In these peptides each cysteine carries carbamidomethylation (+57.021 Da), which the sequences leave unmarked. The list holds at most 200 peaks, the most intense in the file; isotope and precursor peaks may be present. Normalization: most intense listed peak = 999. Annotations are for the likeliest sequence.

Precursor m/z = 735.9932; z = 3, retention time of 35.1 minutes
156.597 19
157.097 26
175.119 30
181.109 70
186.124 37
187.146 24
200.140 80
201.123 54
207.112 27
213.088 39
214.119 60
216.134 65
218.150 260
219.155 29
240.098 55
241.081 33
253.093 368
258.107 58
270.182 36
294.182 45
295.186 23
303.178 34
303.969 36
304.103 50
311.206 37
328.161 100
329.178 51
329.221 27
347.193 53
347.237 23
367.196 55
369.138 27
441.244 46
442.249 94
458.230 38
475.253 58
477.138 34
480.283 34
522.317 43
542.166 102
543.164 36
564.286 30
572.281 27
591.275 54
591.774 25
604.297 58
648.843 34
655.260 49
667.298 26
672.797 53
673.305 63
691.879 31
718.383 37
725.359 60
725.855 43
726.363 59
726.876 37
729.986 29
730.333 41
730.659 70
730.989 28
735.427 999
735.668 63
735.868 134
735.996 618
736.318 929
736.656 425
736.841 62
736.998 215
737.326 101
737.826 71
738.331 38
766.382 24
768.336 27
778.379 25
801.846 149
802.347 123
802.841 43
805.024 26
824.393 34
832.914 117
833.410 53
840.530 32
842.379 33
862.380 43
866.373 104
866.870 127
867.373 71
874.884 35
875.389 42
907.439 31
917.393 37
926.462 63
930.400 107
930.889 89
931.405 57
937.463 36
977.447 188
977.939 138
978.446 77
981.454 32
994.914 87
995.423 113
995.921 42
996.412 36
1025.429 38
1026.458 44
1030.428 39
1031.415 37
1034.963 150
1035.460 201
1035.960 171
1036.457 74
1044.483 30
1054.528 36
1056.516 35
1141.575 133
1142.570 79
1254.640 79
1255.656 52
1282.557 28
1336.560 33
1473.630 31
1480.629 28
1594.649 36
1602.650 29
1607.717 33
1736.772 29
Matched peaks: none made
Proposed peptide: no reliable match
Precursor neutral mass: 2204.958 Da

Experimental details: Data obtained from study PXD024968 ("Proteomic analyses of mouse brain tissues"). Derived from Mus musculus. Protein digestion was performed with trypsin. Recorded with HCD fragmentation (instrument: Q Exactive HF).